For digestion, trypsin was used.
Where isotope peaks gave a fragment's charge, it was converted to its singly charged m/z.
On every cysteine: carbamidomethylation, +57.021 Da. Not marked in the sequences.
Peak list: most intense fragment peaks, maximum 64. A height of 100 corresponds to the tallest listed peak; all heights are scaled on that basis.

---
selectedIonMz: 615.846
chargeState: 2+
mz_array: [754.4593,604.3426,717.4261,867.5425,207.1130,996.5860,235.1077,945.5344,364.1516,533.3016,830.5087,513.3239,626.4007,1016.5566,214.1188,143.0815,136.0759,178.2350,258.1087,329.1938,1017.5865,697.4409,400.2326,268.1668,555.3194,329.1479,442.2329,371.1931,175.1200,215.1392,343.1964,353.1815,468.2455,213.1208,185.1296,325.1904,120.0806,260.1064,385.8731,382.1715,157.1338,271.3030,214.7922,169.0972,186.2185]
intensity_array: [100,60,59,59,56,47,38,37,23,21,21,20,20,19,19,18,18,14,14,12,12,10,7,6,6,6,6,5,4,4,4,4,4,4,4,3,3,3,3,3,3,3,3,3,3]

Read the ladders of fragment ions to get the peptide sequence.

Precursor record: m/z 615.846 | charge 2+ | neutral mass 1229.677 Da.

Reading from the C-terminal end, the y series starts at water plus a proton (19.018):
y1 175.1200: +156.1022 = R
y3 329.1938: +154.0738 = perhaps G + P (order unknown)
y4 400.2326: +71.0388 = A
y5 513.3239: +113.0913 = L/I
y6 626.4007: +113.0768 = L/I
y7 697.4409: +71.0402 = A
y8 754.4593: +57.0184 = G
y9 867.5425: +113.0832 = L/I
y10 996.5860: +129.0435 = E
From the end of the y ladder to the whole peptide (MH+): 234.10 = perhaps A + Y, or F + S, or H + P (order unknown)

In the b series, reading runs from the N-terminus and begins at a proton (1.007):
b2 235.1077: +234.1004 = perhaps A + Y, or F + S, or H + P (order unknown)
b3 364.1516: +129.0439 = E

What the steps support is [234.1004 Da]ELGALLA[154.0738 Da]R; they leave the rest open. Read L as L or I.

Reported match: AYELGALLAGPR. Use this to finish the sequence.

AY weighs 234.100, for the gap of 234.1004.
GP weighs 154.074, for the gap of 154.0738.
The peptide's calculated mass is 1229.677 Da.

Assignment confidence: 99%
Annotated peaks: 136.0759 Y immonium, 157.1338 int AL-CO, 175.1200 y1, 185.1296 int AL, 207.1130 a2, 235.1077 b2, 329.1938 y3, 364.1516 b3, 371.1931 int ELGA, 400.2326 y4, 513.3239 y5, 626.4007 y6, 697.4409 y7, 754.4593 y8, 867.5425 y9, 996.5860 y10